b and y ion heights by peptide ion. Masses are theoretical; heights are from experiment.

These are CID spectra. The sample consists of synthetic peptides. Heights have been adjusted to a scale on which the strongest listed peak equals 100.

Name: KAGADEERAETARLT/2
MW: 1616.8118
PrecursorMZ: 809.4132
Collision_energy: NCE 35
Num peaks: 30
328.198 2 b4+
389.251 3 y3+
443.225 20 b5+
459.262 9 y8++
460.288 6 y4+
464.728 1 b9++
523.783 21 y9++
529.249 5 b10++
561.336 41 y5+
572.267 9 b6+
579.773 17 b11++
588.304 67 y10++
615.291 6 b12++
645.818 9 y11++
681.336 6 y12++
690.378 11 y6+
693.342 100 b13++
701.310 20 b7+
709.847 36 y13++
745.366 43 y14++
749.884 45 b14++
761.415 29 y7+
857.411 12 b8+
917.516 21 y8+
928.448 6 b9+
1046.559 17 y9+
1057.491 42 b10+
1158.539 8 b11+
1175.601 18 y10+
1229.576 5 b12+

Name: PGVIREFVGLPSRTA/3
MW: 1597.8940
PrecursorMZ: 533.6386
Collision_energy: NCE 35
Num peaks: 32
155.081 3 b2+
191.103 5 y2+
254.150 7 b3+
262.171 7 b5++
266.148 100 y5++
322.690 16 y6++
326.692 3 b6++
347.204 8 y3+
351.201 3 y7++
367.234 8 b4+
400.735 49 y8++
434.236 41 y4+
449.761 51 b8++
474.269 5 y9++
478.272 59 b9++
523.335 8 b5+
583.340 7 b11++
616.841 8 y11++
626.856 5 b12++
644.373 13 y6+
652.378 10 b6+
673.383 28 y12++
701.394 90 y7+
704.907 10 b13++
722.917 43 y13++
751.428 39 y14++
755.430 23 b14++
799.446 25 b7+
800.462 18 y8+
898.515 16 b8+
955.536 62 b9+
1068.620 31 b10+

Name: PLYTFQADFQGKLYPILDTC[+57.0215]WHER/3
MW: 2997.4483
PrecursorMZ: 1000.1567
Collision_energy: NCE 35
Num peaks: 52
304.162 1 y2+
314.154 1 y4++
374.207 6 b3+
441.220 10 y3+
444.693 2 y6++
475.255 5 b4+
502.206 3 y7++
558.748 6 y8++
615.290 2 y9++
622.324 6 b5+
627.300 7 y4+
663.817 50 y10++
698.848 5 b12++
745.348 21 y11++
750.382 10 b6+
755.390 19 b13++
787.330 14 y5+
801.890 7 y12++
821.419 13 b7+
836.922 16 b14++
865.938 8 y13++
885.448 9 b15++
888.378 36 y6+
894.448 16 y14++
936.446 47 b8+
941.991 14 b16++
958.478 6 y15++
1003.405 2 y7+
1032.012 33 y16++
1056.046 4 b18++
1083.515 6 b9+
1089.526 23 y17++
1106.570 2 b19++
1116.489 28 y8+
1125.044 34 y18++
1186.585 4 b20++
1189.073 24 y19++
1211.573 12 b10+
1229.573 11 y9+
1262.608 35 y20++
1268.595 5 b11+
1279.625 3 b21++
1313.131 40 y21++
1326.626 100 y10+
1348.154 3 b22++
1394.663 43 y22++
1396.690 7 b12+
1412.676 9 b23++
1489.689 10 y11+
1509.774 9 b13+
1602.773 5 y12+
1672.837 19 b14+

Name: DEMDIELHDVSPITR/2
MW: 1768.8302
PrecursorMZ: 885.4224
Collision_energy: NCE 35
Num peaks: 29
376.117 3 b3+
462.749 5 y8++
486.303 23 y4+
491.144 15 b4+
492.211 1 b8++
519.291 4 y9++
573.336 44 y5+
583.812 5 y10++
604.228 7 b5+
640.354 26 y11++
672.404 44 y6+
697.867 12 y12++
733.271 16 b6+
763.388 23 y13++
787.431 69 y7+
827.909 27 y14++
846.355 15 b7+
924.490 100 y8+
983.414 28 b8+
1037.574 60 y9+
1098.441 32 b9+
1166.616 55 y10+
1197.509 36 b10+
1279.700 9 y11+
1284.541 20 b11+
1394.727 6 y12+
1494.678 3 b13+
1525.768 2 y13+
1595.726 4 b14+

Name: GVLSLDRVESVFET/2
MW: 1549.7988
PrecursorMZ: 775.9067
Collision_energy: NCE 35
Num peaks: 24
249.108 4 y2+
396.177 14 y3+
470.297 2 b5+
483.748 1 y8++
495.245 2 y4+
528.788 1 b10++
578.322 3 b11++
582.277 9 y5+
585.324 2 b6+
641.320 4 y11++
651.856 8 b12++
697.862 1 y12++
711.320 9 y6+
716.378 100 b13++
741.425 4 b7+
747.396 37 y13++
810.388 2 y7+
840.494 8 b8+
966.489 1 y8+
969.536 27 b9+
1056.568 8 b10+
1081.516 3 y9+
1155.637 59 b11+
1302.705 14 b12+

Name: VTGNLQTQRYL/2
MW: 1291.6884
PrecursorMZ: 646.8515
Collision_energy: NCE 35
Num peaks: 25
201.123 7 b2+
258.145 4 b3+
295.165 27 y2+
340.690 2 y5++
372.188 17 b4+
451.266 59 y3+
461.261 7 y7++
485.272 23 b5+
499.773 77 b9++
518.283 9 y8++
546.793 51 y9++
579.325 65 y4+
581.304 84 b10++
597.317 63 y10++
613.330 36 b6+
680.373 100 y5+
714.378 8 b7+
808.431 98 y6+
842.437 14 b8+
921.515 43 y7+
998.538 54 b9+
1035.558 9 y8+
1092.580 42 y9+
1161.601 2 b10+
1193.627 3 y10+